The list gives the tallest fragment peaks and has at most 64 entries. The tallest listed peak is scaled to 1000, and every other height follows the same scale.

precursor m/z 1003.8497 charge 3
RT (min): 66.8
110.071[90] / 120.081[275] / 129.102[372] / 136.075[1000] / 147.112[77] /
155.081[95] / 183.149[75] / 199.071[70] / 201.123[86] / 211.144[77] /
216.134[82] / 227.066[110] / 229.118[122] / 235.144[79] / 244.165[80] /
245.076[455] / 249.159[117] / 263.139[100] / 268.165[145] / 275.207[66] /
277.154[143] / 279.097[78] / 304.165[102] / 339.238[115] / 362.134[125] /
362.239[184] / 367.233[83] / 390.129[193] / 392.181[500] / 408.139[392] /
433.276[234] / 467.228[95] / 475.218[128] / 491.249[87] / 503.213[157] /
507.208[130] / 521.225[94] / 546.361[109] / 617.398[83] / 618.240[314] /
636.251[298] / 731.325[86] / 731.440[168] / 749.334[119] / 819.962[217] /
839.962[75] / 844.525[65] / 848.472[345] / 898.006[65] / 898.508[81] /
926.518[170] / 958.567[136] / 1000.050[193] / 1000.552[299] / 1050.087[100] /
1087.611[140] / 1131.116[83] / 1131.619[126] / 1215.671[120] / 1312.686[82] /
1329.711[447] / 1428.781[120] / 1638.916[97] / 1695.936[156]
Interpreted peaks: y1+ = 147.112 | y2+ = 275.207 | y3+ = 362.239 | y4+ = 433.276 | y5+ = 546.361 | y6+ = 617.398 | y7+ = 731.440 | y8+ = 844.525 | y9+ = 958.567 | y10+ = 1087.611 | y11+ = 1215.671 | y12+ = 1329.711 | y13+ = 1428.781 | y15+ = 1638.916 | y15++ = 819.962 | y16+ = 1695.936 | y16++ = 848.472 | y17++ = 898.006 | y18++ = 926.518 | y19++ = 1000.050 | y21++ = 1131.116 | b2+ = 245.076 | b3+ = 408.139 | b4+ = 521.225 | b5+ = 636.251 | b6+ = 749.334 | y1-H2O+ = 129.102 | y12-NH3+ = 1312.686 | y16-NH3++ = 839.962 | b2-H2O+ = 227.066 | b3-H2O+ = 390.129 | b4-H2O+ = 503.213 | b5-H2O+ = 618.240 | b6-H2O+ = 731.325 | internal GP = 155.081 | internal PL-CO = 183.149 | internal LD-CO = 201.123 | internal PL = 211.144 | internal SK = 216.134 | internal LD = 229.118 | internal YV-CO = 235.144 | internal YL-CO = 249.159 | internal YV = 263.139 | internal GPL = 268.165 | internal YL = 277.154 | internal DY = 279.097 | internal VFG = 304.165 | internal VGPL = 367.233 | internal DYL = 392.181 | internal YVFG = 467.228 | internal DIYV = 491.249 | internal DYLD = 507.208 | imm(F) = 120.081 | imm(Y) = 136.075 | y17++ iso1 = 898.508 | y19++ iso1 = 1000.552 | y21++ iso1 = 1131.619
Peptide matches:
#1 EDYLDIYVFGVGPLVNQENINALASKK - fairly high
Molecular formula: C137H213N33O43; Calculated mass: 3008.5495 Da; Precursor mass error: -7.4 ppm; Matched intensity: 93%; Bonds covered: 23 of 26; Order not fixed by the main ion series: E1-D2, Y7-V8, P13-L14

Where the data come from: Proteolytic enzyme: trypsin. The experiment used Q Exactive HF-X as its mass spectrometer.